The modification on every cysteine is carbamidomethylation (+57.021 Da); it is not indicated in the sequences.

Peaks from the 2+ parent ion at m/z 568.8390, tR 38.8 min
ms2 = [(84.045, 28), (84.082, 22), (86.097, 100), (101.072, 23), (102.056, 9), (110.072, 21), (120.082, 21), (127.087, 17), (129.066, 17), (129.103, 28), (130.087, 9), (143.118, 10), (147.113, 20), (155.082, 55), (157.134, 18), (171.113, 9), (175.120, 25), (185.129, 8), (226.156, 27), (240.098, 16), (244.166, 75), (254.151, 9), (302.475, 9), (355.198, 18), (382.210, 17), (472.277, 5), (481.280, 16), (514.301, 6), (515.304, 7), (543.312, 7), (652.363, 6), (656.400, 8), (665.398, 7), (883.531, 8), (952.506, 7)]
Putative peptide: PGVQVIAVEPK (99%)
Theoretical neutral mass: 1135.6601 Da
Precursor error: +2.9 ppm
Explained intensity: 80%
Bonds covered: 8 of 10
Protein match: Cysteine synthase A (cysK, A0ACD4B229)
Protein positions: 196-206
Observed mass: 1135.663 Da
Order taken from the database: P1-G2, V8-E9
Fragment ions:
  86.097 L/I immonium
  244.166 y2
  155.082 b2
  129.103 y1-H2O
  84.045 E-H2O immonium
  226.156 a3
  101.072 Q immonium
  84.082 K-NH3 immonium
  147.113 y1
  355.198 y3-H2O
  157.134 internal IA-CO
  382.210 b4
  127.087 a2
  481.280 b5
  143.118 internal AV-CO
  130.087 y1-NH3
  102.056 E immonium
  254.151 b3
  171.113 internal AV
  185.129 internal IA
  656.400 y6
  883.531 y8
  543.312 y5
  665.398 b7
  472.277 y4

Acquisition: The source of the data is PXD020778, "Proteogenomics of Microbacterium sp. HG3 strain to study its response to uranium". The analysed material came from Microbacterium sp. The sample: strain: HG3. The proteins had been digested by trypsin. MS used: Q Exactive HF.